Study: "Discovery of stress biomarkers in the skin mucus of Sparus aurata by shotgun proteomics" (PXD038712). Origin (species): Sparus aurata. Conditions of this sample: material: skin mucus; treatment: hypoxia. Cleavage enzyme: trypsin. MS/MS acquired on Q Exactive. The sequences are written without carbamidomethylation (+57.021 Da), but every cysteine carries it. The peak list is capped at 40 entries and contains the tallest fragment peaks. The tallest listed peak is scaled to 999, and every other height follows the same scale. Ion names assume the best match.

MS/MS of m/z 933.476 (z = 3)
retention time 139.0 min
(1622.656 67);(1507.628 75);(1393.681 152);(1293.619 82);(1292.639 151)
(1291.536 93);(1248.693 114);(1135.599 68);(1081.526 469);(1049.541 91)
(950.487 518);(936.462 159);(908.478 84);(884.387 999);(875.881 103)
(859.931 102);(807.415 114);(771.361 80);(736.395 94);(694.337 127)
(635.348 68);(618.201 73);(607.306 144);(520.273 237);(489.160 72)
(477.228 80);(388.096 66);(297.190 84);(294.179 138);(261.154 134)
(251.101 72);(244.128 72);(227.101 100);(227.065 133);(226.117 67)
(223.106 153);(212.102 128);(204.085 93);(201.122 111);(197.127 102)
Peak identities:
| m/z | ion |
|---|---|
| 201.122 | int. TV |
| 212.102 | int. PGG |
| 227.101 | int. PE |
| 294.179 | y2 |
| 520.273 | y4 |
| 607.306 | y5 |
| 635.348 | b5 |
| 694.337 | y6 |
| 736.395 | b6 |
| 807.415 | y7 |
| 936.462 | y8 |
| 950.487 | b8 |
| 1049.541 | y9 |
| 1081.526 | b9 |
| 1393.681 | y12 |
Leading candidate: RITTYTVDMPGGISEQLELSSPEFK
Certainty: 90%
Monoisotopic mass: 2797.3844 Da | Intensity explained: 45% | Bonds covered: 12 of 24 | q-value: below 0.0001 | Protein match: AHNAK nucleoprotein (AHNAK, A0A671VWS5) | Species: Sparus aurata | Residues the ladder does not order: R1-Y5, V7-D8, P10-I13, S14-Q16, P22-E23, F24-K25